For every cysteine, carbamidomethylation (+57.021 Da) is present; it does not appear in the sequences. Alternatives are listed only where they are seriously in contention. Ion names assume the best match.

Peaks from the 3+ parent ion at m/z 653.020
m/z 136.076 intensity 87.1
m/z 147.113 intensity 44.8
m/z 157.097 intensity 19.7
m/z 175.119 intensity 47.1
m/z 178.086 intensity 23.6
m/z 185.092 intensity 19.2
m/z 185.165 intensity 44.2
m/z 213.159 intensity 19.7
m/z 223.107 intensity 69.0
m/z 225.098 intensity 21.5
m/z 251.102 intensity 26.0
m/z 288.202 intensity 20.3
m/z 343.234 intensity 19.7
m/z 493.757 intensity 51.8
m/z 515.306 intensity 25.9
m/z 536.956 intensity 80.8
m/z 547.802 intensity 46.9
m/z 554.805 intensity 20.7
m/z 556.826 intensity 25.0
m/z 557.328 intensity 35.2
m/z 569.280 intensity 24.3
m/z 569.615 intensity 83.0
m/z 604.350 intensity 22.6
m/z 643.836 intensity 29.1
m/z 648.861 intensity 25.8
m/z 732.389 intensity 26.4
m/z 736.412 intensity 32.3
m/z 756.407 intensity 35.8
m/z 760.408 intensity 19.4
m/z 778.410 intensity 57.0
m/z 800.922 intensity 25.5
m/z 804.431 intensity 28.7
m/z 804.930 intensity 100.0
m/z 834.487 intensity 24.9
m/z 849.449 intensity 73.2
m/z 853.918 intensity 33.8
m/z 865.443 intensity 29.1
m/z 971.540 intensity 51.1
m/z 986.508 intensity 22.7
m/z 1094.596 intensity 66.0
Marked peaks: -
Leading candidate: no confident match
Neutral mass: 1956.038 Da

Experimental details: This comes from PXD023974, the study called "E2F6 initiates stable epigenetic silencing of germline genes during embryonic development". The sample was sourced from Mus musculus. Spectrometer: Q Exactive Plus.